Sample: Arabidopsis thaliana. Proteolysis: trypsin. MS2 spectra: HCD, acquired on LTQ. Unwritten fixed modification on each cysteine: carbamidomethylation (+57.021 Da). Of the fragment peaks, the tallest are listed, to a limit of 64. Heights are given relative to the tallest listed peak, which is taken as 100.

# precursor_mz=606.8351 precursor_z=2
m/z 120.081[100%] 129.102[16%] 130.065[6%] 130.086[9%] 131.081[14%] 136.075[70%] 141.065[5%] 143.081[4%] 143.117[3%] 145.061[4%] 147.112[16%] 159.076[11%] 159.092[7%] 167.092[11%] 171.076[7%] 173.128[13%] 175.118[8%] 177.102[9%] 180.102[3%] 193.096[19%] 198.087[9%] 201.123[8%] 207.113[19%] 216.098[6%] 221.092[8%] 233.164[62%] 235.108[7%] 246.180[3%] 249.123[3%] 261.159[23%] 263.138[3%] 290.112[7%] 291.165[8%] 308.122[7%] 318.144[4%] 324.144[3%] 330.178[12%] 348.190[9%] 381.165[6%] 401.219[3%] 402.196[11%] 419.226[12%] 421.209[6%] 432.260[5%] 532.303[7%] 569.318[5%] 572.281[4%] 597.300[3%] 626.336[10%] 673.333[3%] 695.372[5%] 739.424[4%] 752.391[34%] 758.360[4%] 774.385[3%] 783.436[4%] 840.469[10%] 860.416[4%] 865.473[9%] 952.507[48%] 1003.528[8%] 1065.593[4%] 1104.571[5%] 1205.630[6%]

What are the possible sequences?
{"FLSLGYIQGSK": "confident, 99%"}

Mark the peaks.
[(147.11, "y1 +K"), (291.17, "y3 +GS"), (419.23, "y4 +Q"), (532.30, "y5 +I"), (695.37, "y6 +Y"), (752.39, "y7 +G"), (865.47, "y8 +L"), (952.51, "y9 +S"), (1065.59, "y10 +L"), (261.16, "b2 +FL"), (348.19, "b3 +S"), (129.10, "y1-H2O"), (130.09, "y1-NH3"), (402.20, "y4-NH3"), (330.18, "b3-H2O"), (233.16, "a2"), (145.06, "GS internal"), (173.13, "LS-CO internal"), (193.10, "GY-CO internal"), (201.12, "LS internal"), (221.09, "GY internal"), (421.21, "SLGY internal"), (120.08, "imm(F)"), (136.08, "imm(Y)")]

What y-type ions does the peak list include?
y1, y3, y4, y5, y6, y7, y8, y9 and y10.